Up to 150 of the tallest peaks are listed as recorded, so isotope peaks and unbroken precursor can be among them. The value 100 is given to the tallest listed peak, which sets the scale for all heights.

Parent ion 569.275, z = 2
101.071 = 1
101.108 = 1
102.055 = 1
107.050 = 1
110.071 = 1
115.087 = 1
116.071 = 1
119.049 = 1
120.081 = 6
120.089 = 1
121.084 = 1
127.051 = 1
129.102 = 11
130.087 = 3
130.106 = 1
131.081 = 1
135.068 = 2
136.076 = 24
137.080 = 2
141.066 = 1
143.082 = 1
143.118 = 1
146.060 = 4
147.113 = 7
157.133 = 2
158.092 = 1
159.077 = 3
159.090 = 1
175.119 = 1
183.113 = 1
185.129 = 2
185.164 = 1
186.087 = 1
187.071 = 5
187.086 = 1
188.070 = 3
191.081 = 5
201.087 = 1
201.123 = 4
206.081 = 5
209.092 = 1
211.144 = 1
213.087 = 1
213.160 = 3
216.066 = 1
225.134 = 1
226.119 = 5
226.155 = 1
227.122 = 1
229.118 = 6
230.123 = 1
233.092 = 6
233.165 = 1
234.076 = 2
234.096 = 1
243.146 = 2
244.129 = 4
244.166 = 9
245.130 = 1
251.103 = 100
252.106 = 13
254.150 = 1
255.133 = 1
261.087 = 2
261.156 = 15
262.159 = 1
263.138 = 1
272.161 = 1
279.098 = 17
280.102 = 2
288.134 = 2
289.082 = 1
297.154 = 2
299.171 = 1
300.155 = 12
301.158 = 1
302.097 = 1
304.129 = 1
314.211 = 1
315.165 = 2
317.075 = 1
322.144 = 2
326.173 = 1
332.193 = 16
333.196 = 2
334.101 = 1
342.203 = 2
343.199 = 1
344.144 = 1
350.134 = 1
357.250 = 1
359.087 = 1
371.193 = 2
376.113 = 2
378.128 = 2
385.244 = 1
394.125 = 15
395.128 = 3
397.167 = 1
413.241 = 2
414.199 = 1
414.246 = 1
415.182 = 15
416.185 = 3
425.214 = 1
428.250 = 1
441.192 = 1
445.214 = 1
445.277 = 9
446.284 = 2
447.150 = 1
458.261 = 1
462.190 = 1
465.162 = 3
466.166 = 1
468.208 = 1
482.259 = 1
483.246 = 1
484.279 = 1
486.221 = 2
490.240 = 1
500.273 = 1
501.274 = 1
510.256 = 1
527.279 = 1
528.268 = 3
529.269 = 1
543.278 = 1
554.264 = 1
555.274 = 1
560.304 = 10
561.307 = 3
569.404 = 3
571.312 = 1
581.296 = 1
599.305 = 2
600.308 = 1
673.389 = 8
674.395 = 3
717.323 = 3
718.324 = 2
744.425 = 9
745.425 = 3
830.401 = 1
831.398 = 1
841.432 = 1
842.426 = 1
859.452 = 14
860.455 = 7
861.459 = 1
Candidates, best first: {"DYDALDIANK": "almost certain, 99%"}
Mods: none | Elemental formula: C49H76N12O19 | Theoretical neutral mass: 1136.5350 Da | Share of listed intensity explained: 76% | Bonds covered: 8 of 9 | Neutral mass: 1136.535 Da
Assigned peaks:
* 147.113 = y1 +K
* 261.156 = y2 +N
* 332.193 = y3 +A
* 445.277 = y4 +I
* 560.304 = y5 +D
* 673.389 = y6 +L
* 744.425 = y7 +A
* 859.452 = y8 +D
* 279.098 = b2 +DY
* 394.125 = b3 +D
* 465.162 = b4 +A
* 129.102 = y1-H2O
* 130.087 = y1-NH3
* 243.146 = y2-H2O
* 244.129 = y2-NH3
* 315.165 = y3-NH3
* 428.250 = y4-NH3
* 543.278 = y5-NH3
* 842.426 = y8-NH3
* 261.087 = b2-H2O
* 376.113 = b3-H2O
* 447.150 = b4-H2O
* 251.103 = a2
* 157.133 = AL-CO internal
* 158.092 = AN-CO internal
* 159.077 = DA-CO internal
* 185.129 = AL internal
* 186.087 = AN internal
* 187.071 = DA internal
* 201.123 = LD-CO internal
* 229.118 = LD internal
* 299.171 = IAN internal
* 300.155 = DAL internal
* 342.203 = LDI internal
* 350.134 = YDA internal
* 413.241 = ALDI internal
* 414.199 = DIAN internal
* 415.182 = DALD internal
* 101.108 = imm. K
* 136.076 = imm. Y
* 130.106 = y1-H2O isotope
* 137.080 = imm. Y isotope
* 230.123 = LD internal isotope
* 245.130 = y2-NH3 isotope
* 252.106 = a2 isotope
* 262.159 = y2 isotope
* 280.102 = b2 isotope
* 301.158 = DAL internal isotope
* 333.196 = y3 isotope
* 395.128 = b3 isotope
* 414.246 = ALDI internal isotope
* 416.185 = DALD internal isotope
* 446.284 = y4 isotope
* 466.166 = b4 isotope
* 561.307 = y5 isotope
* 674.395 = y6 isotope
* 745.425 = y7 isotope
* 860.455 = y8 isotope
* 861.459 = y8 2nd isotope

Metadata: Sample from Drosophila melanogaster. Protein digestion was performed with trypsin. MS/MS on Q Exactive, fragmentation by HCD.